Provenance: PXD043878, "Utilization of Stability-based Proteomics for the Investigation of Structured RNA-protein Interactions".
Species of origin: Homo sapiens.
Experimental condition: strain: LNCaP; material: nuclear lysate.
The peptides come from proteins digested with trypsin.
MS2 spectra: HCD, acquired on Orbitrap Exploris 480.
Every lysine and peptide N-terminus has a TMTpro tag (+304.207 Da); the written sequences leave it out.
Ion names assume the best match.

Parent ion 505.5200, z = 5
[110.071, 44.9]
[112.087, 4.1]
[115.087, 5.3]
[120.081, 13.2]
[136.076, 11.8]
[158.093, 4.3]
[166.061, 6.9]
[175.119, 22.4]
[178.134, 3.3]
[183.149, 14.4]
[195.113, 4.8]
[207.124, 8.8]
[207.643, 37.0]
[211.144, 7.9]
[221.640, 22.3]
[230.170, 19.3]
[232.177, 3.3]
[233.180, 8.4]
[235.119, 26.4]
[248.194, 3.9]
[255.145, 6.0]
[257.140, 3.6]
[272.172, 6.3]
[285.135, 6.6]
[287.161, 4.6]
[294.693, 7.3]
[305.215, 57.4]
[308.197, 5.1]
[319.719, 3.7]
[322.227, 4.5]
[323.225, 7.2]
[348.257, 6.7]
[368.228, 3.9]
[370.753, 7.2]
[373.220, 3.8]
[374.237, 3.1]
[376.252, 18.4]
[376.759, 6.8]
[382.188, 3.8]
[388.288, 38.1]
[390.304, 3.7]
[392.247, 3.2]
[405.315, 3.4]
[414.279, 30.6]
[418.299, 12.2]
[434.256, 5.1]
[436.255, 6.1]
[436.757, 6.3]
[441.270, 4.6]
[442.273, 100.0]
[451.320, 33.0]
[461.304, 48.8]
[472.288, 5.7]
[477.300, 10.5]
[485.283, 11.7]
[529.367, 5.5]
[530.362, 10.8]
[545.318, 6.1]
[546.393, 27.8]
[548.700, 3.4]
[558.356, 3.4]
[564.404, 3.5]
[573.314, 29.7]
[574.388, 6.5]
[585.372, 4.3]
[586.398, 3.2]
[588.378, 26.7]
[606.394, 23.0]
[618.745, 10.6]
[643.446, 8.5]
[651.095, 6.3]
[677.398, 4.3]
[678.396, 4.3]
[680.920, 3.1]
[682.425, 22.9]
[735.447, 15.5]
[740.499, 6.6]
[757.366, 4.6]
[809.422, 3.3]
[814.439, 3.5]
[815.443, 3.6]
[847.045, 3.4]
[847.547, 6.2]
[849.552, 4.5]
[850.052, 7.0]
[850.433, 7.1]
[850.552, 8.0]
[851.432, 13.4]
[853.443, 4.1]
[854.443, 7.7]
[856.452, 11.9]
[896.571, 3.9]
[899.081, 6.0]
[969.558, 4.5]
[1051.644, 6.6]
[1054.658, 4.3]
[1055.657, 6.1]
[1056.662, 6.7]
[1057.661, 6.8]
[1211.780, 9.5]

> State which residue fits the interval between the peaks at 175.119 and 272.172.
Peak-to-peak difference 97.053; matches proline (P), residue mass 97.053.

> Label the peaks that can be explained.
* 442.273 = b1
* 305.215 = cleaved tag
* 110.071 = imm H
* 414.279 = a1
* 573.314 = b2
* 606.394 = y8++
* 682.425 = y6
* 175.119 = y1
* 221.640 = b1++
* 618.745 = y11+++
* 1211.780 = y8
* 643.446 = int PLK
* 740.499 = int PPLK
* 651.095 = y12+++
* 272.172 = y2
* 545.318 = a2
* 255.145 = y2-NH3
* 472.288 = y4
* 308.197 = int PPL
* 287.161 = b2++
* 158.093 = y1-NH3
* 585.372 = y5
* 112.087 = imm R-NH3
* 373.220 = y3
* 548.700 = y9+++
* 586.398 = y10+++

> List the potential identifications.
HMPPLKPKPLVTPR (very high)